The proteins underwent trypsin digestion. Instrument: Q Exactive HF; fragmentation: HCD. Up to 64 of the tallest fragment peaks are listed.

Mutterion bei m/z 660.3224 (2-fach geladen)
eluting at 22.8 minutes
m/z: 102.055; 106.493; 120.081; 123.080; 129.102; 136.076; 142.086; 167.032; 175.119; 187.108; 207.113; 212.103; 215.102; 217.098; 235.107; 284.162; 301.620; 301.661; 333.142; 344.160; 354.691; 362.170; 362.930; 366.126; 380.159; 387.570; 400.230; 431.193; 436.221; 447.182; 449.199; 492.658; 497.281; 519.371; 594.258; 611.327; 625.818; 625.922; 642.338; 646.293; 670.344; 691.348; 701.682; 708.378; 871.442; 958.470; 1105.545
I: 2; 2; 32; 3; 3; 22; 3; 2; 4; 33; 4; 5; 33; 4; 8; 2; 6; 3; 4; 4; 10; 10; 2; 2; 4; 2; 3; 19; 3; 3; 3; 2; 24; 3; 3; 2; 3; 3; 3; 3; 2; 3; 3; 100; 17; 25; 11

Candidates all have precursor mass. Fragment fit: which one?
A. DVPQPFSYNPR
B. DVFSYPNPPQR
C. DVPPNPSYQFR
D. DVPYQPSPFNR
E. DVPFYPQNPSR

Select B (DVFSYPNPPQR). The number of matched b and y ions is 3 for A, 13 for B, 3 for C, 3 for D and 3 for E.

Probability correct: 99%
Assigned peaks:
120.081: immonium F
136.076: immonium Y
175.119: y1
187.108: a2
207.113: int. FS-CO
212.103: int. PN
215.102: b2
217.098: int. FS-H2O
235.107: int. FS
344.160: b3-H2O
354.691: y6++
362.170: b3
400.230: y3
431.193: b4-H2O
436.221: y7++
449.199: b4
497.281: y4
594.258: b5-H2O
611.327: y5
691.348: y6-NH3
708.378: y6
871.442: y7
958.470: y8
1105.545: y9